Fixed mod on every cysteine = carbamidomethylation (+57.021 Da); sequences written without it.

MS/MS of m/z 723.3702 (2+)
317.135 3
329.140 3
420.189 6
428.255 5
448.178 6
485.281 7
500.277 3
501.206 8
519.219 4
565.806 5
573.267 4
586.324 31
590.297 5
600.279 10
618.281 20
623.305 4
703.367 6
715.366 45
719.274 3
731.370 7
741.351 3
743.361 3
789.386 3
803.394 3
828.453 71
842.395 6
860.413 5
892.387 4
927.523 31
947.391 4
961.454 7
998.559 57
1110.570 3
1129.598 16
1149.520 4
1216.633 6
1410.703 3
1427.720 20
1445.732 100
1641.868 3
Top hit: TGASMAVLETGGPVR
Certainty: 99%
PTMs: none; Formula: C60H104N18O21S; Precursor mass error: -5.9 ppm; Intensity explained: 83%; Bonds covered: 9 of 14; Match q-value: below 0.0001; Protein match: Pre-mRNA-processing factor 19 (PDIGIT_LOCUS14192, A0A9W4USG1); Location: 351-365; Taxon: Periconia digitata; Neutral mass: 1444.726 Da
Peak assignments: a5 = 420.19 | y4 = 428.26 | b5 = 448.18 | y5 = 485.28 | b6-18 = 501.21 | b6 = 519.22 | y6 = 586.32 | b7-18 = 600.28 | b7 = 618.28 | y7 = 715.37 | b8 = 731.37 | y8 = 828.45 | b9-18 = 842.40 | b9 = 860.41 | y9 = 927.52 | b10 = 961.45 | y10 = 998.56 | y11 = 1129.60 | y12 = 1216.63 | prec = 1445.73

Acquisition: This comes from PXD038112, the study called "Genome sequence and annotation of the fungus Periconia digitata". The sample was sourced from Periconia digitata. Experimental condition: strain: Y3 (CNCM I-4278); material: mycelium. The protein sample was treated with trypsin for digestion. Instrument = timsTOF Pro.